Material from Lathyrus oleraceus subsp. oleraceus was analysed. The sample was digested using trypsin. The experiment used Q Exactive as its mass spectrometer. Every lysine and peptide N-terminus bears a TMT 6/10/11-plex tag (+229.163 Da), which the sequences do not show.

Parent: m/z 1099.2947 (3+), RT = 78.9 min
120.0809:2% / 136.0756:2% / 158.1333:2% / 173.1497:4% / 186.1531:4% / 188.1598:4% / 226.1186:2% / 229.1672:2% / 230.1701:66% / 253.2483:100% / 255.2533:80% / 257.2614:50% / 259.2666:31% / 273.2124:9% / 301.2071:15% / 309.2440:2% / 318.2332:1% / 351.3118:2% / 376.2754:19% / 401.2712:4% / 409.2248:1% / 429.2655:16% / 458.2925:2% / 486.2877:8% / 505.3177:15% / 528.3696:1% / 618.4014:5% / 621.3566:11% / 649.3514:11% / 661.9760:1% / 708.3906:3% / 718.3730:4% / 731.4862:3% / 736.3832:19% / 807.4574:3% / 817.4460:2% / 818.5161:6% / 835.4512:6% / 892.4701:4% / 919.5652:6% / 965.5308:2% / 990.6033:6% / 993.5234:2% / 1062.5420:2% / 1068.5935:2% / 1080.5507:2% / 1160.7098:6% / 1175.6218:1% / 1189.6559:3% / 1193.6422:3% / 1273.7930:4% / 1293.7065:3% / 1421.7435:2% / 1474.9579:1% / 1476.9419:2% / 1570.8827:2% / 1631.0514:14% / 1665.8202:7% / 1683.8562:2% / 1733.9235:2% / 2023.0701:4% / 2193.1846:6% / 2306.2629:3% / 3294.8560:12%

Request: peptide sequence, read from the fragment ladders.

The neutral mass calculated from the precursor m/z 1099.2947 and charge 3+ is 3294.862 Da.

Starting from water plus a proton (19.018), the y series reads from the C-terminus:
y1 376.2754: +357.2576 = K(+229.16)
y2 505.3177: +129.0423 = E
y3 618.4014: +113.0837 = L/I
y4 731.4862: +113.0848 = L/I
y5 818.5161: +87.0299 = S
y6 919.5652: +101.0491 = T
y7 990.6033: +71.0381 = A
y9 1160.7098: +170.1065 = a gap that fits A + V, or G + L/I (order open)
y10 1273.7930: +113.0832 = L/I
y11 1631.0514: +357.2584 = K(+229.16)
Last y -> MH+ (whole peptide): 1664.82 = residues not identified by this step

b series, N-terminal end first, starting from the mass of a proton (1.007):
b1 301.2071: +300.1998 = A with the terminal +229.16
b2 429.2655: +128.0584 = Q
b3 486.2877: +57.0222 = G
b4 649.3514: +163.0637 = Y
b5 736.3832: +87.0318 = S
b6 835.4512: +99.0680 = V
b7 892.4701: +57.0189 = G
b8 993.5234: +101.0533 = T
b9 1080.5507: +87.0273 = S
b10 1193.6422: +113.0915 = L/I
b12 1421.7435: +228.1013 = a gap that fits D + L/I, or E + V, or M + P, or N + N (order open)
b14 1665.8202: +244.0767 = a gap that fits D + E, or M(+15.99) + P (order open)
b15 2023.0701: +357.2499 = K(+229.16)
b17 2193.1846: +170.1145 = a gap that fits A + V, or G + L/I (order open)
b18 2306.2629: +113.0783 = L/I

The complement of y 1160.7098 lies 57.02 from b 2193.1846: G

Sequence with mass gaps: AQGYSVGTSL(228.1013 Da)(244.0767 Da)KLGLATSLLEK. Leu and Ile weigh the same, so both are written L.

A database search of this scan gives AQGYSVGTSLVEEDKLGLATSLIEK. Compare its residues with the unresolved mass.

228.1013 = VE (calculated 228.111)
244.0767 = ED (calculated 244.070)
Total: 3294.853 Da calculated, 3294.862 Da from the precursor.

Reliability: very strong, 99%
Explained peaks:
136.0756	imm Y
230.1701	whole tag
273.2124	a1
301.2071	b1
376.2754	y1
401.2712	a2
429.2655	b2
458.2925	a3
486.2877	b3
505.3177	y2
528.3696	int. KLG
618.4014	y3
621.3566	a4
649.3514	b4
708.3906	a5
718.3730	b5-H2O
731.4862	y4
736.3832	b5
807.4574	a6
817.4460	b6-H2O
818.5161	y5
835.4512	b6
892.4701	b7
919.5652	y6
965.5308	a8
990.6033	y7
993.5234	b8
1062.5420	b9-H2O
1080.5507	b9
1160.7098	y9
1175.6218	b10-H2O
1193.6422	b10
1273.7930	y10
1421.7435	b12
1631.0514	y11
1665.8202	b14
2023.0701	b15
2193.1846	b17
2306.2629	b18